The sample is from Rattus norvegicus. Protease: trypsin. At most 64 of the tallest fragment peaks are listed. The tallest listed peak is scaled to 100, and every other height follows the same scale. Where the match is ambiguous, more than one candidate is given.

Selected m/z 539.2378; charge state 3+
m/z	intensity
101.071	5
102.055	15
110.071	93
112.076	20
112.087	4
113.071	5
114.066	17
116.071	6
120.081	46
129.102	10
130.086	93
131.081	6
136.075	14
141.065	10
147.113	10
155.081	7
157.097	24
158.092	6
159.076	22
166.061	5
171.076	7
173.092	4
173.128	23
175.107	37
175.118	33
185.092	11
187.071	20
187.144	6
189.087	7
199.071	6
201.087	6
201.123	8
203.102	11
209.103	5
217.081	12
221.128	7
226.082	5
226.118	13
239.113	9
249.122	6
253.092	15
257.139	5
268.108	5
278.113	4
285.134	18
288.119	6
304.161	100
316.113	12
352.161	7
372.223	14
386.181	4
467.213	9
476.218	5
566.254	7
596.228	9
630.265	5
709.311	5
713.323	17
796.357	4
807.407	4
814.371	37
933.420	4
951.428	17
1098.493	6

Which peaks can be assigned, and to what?
175.118	y1
304.161	y2
566.254	y4
713.323	y5
814.371	y6
951.428	y7
476.218	y7^2
1098.493	y8
203.102	b2
158.092	y1-NH3
796.357	y6-H2O
933.420	y7-H2O
467.213	y7-H2O^2
185.092	b2-H2O
175.107	a2
159.076	internal DA-CO
173.092	internal AE-CO
187.071	internal DA
189.087	internal TD-CO
199.071	internal TD-H2O
201.087	internal AE
217.081	internal TD
221.128	internal TF-CO
239.113	internal HT
249.122	internal TF
257.139	internal FH-CO
285.134	internal FH
288.119	internal TDA
316.113	internal DAE
386.181	internal FHT
102.055	E immonium
110.071	H immonium
112.087	R-NH3 immonium
120.081	F immonium

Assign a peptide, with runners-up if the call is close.
TTDAEFHTFFDER 99%

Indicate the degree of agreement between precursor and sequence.
Theoretical m/z = 539.2390, thus error = -2.2 ppm.

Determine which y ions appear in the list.
y1, y2, y4, y5, y6, y7 and y8.

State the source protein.
Prothrombin (F2, P18292), residues 311 to 323.

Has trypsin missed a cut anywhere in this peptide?
No, none.